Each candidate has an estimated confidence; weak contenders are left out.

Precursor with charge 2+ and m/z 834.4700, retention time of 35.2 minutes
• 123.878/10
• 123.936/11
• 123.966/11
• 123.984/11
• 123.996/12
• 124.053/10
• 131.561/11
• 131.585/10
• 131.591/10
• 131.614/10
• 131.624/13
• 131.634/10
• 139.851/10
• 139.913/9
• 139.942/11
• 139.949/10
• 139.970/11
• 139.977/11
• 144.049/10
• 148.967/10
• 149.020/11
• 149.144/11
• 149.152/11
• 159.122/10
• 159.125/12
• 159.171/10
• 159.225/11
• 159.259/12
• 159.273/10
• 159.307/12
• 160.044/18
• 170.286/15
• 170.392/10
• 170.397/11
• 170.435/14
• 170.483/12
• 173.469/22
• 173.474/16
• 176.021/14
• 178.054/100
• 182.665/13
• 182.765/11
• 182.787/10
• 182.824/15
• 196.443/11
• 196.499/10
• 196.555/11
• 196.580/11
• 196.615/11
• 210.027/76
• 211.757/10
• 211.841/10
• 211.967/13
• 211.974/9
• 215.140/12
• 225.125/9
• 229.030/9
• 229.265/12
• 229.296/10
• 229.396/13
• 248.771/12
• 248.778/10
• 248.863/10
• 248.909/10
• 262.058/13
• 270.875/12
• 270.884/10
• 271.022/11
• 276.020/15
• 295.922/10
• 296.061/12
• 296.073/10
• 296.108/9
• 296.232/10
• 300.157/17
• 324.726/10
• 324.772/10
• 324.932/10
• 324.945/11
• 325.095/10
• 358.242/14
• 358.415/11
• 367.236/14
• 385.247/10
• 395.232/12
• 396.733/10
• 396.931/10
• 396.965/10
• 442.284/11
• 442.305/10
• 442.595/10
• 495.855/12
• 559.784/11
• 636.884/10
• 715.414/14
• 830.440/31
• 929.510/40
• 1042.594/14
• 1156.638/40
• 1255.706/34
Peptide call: ELGIVNLVDIENAIR (99%)
PTMs: none
Calculated mass: 1666.9254 Da
Precursor error: +0.0 ppm
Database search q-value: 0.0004
Protein match: DNA polymerase beta (polX, Q1Q353)
Protein positions: 110-124
Order not fixed by the main ion series: E1-G3, I10-R15
Peak assignments:
215.140: a2
225.125: b2-H2O
300.157: b3
395.232: b4-H2O
715.414: y6
830.440: y7
929.510: y8
1042.594: y9
1156.638: y10
1255.706: y11

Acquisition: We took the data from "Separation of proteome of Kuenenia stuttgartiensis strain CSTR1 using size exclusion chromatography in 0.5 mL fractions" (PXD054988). The biological source of the sample is Candidatus Kuenenia stuttgartensis. Conditions of this sample: run type: fraction series; strain: CSTR1; material: cell extract; extract: size exclusion fraction F18 (0.5 mL); fraction: F18. Enzyme: trypsin. Instrument = Orbitrap Fusion; fragmentation = HCD.